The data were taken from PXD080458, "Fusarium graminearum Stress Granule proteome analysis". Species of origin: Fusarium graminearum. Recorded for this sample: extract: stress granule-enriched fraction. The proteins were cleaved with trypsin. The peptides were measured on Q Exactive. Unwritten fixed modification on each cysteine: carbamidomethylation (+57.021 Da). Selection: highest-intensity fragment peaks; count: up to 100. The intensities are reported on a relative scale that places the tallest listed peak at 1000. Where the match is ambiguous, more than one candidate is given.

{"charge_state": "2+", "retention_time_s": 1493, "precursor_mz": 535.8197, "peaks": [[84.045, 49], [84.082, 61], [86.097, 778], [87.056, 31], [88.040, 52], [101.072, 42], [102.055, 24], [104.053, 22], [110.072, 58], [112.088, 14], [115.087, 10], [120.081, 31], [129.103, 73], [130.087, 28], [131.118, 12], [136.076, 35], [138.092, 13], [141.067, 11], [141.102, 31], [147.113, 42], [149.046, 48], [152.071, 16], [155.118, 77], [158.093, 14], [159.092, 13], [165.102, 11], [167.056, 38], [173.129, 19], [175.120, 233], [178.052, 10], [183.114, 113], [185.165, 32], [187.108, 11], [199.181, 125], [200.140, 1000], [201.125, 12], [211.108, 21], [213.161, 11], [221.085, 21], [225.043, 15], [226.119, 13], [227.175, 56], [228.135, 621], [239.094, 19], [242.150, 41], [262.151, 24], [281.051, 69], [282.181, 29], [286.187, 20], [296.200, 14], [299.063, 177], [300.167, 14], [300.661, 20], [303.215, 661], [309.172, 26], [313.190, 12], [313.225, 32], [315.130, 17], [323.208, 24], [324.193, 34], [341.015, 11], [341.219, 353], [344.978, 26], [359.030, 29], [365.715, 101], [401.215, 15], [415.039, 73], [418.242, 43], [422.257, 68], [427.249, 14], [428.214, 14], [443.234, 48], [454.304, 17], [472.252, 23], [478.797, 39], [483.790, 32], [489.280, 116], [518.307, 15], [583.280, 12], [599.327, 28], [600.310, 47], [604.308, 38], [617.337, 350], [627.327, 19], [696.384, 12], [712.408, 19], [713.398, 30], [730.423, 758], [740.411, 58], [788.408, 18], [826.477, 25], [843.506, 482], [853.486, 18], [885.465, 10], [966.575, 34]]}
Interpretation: NLIIQADKR (0.99)
Theoretical neutral mass: 1069.6244 Da; Precursor mass error: +0.4 ppm; Matched intensity: 80%; From protein: Vacuolar protein-sorting-associated protein 24 (FUG_LOCUS296753, A0A2H3H3H6); Location: 47-55; Order taken from the database: none
Peak assignments: 84.045 is imm. Q-NH3 | 84.082 is imm. K-NH3 | 86.097 is imm. L/I | 87.056 is a1+ | 88.040 is imm. D | 101.072 is imm. Q | 112.088 is imm. R-NH3 | 158.093 is y1-NH3+ | 175.120 is y1+ | 199.181 is internal LI-CO | 200.140 is a2+ | 211.108 is b2-NH3+ | 227.175 is internal LI | 228.135 is b2+ | 242.150 is internal IQ | 286.187 is y2-NH3+ | 300.167 is y5-H2O++ | 300.661 is y5-NH3++ | 303.215 is y2+ | 309.172 is y5++ | 313.190 is internal IQA | 313.225 is a3+ | 315.130 is internal QAD | 323.208 is b3-H2O+ | 324.193 is b3-NH3+ | 341.219 is b3+ | 365.715 is y6++ | 401.215 is y3-NH3+ | 418.242 is y3+ | 422.257 is y7++ | 428.214 is internal IQAD | 454.304 is b4+ | 472.252 is y4-NH3+ | 478.797 is y8++ | 489.280 is y4+ | 599.327 is y5-H2O+ | 600.310 is y5-NH3+ | 617.337 is y5+ | 712.408 is y6-H2O+ | 713.398 is y6-NH3+ | 730.423 is y6+ | 826.477 is y7-NH3+ | 843.506 is y7+